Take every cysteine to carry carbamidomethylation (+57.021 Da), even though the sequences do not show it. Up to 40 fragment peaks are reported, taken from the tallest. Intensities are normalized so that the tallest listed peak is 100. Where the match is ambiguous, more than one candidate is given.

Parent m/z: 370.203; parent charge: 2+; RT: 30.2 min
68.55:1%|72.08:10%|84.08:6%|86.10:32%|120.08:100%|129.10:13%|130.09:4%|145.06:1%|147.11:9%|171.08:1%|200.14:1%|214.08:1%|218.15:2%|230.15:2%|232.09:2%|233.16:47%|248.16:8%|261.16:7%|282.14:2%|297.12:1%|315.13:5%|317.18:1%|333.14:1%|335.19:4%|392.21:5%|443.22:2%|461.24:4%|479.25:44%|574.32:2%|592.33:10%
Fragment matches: 120.08 imm(F); 233.16 a2; 479.25 y5; 86.10 imm(L/I); 129.10 y1-H2O; 592.33 y6; 147.11 y1; 248.16 y2; 261.16 b2; 84.08 imm(K-NH3); 392.21 y4; 335.19 y3; 461.24 y5-H2O; 130.09 y1-NH3; 230.15 y2-H2O; 574.32 y6-H2O; 232.09 internal SGS; 145.06 internal SG; 214.08 internal SGS-H2O; 317.18 y3-H2O; 333.14 internal SGST
Rank 1: FLSGSTK
Conf.: confident
Other possibilities: n/a
PTMs: none
Monoisotopic mass: 738.3912 Da
Bond coverage: 6 of 6
Taxon: Staphylococcus aureus
Measured neutral mass: 738.391 Da
Order not fixed by the main ion series: none

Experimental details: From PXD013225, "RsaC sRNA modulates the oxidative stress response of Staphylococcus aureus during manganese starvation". Sample origin: Staphylococcus aureus. Sample conditions: material: cytoplasmic proteins; method: label-free nanoLC-MS/MS. Digest: trypsin.